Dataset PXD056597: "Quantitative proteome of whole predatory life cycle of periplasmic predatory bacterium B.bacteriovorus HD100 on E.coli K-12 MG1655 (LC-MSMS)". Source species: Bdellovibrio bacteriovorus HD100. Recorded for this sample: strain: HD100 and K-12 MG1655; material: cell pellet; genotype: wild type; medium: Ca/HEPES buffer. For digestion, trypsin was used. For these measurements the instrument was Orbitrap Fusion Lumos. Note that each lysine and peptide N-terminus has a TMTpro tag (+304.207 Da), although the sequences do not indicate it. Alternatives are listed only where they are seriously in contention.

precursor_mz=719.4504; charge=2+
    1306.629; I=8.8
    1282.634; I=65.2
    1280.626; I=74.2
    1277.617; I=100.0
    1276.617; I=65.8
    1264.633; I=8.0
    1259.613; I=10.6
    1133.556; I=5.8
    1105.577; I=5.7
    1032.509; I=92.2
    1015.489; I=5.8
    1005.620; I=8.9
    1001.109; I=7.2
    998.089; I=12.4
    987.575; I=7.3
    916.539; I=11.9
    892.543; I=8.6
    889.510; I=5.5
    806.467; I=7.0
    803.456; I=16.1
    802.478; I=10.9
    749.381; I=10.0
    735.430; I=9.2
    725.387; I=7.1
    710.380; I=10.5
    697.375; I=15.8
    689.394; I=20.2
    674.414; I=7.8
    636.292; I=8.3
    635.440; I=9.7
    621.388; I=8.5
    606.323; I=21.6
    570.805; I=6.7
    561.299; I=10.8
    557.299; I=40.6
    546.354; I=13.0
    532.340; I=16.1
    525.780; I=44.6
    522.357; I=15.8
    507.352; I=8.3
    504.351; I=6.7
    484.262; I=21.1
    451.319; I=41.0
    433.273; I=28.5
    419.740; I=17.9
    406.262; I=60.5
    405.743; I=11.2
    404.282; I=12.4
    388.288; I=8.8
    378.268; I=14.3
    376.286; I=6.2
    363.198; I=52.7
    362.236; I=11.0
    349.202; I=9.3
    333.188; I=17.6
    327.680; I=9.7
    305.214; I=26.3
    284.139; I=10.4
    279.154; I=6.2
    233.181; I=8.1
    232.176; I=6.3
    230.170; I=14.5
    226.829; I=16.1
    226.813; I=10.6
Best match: QIQELAK
Conf.: probable
Molecular formula: C52[13C]14H114N12[15N]4O18 | Precursor mass error: +1.0 ppm | Matched intensity: 16% | Backbone bonds with an ion: 6 of 6 | Protein: Helicase (hrpB, Q6MIP3) | Taxon: Bdellovibrio bacteriovorus | Measured neutral mass: 1436.886 Da | Stretches of unproven order: none
Annotation: cleaved tag at 305.21, b1 at 433.27, y1 at 451.32, y2 at 522.36, b2 at 546.35, y3 at 635.44, b3 at 674.41, b4 at 803.46, y5 at 892.54, b5 at 916.54, b6 at 987.58, y6 at 1005.62
Another precursor seems to contribute: TPWISSEASR (2+, m/z 719.38): y3 at 333.19, y6 at 636.29, b3 at 689.39, y7 at 749.38, b4 at 802.48, b5 at 889.51, y9 at 1032.51, b7 at 1105.58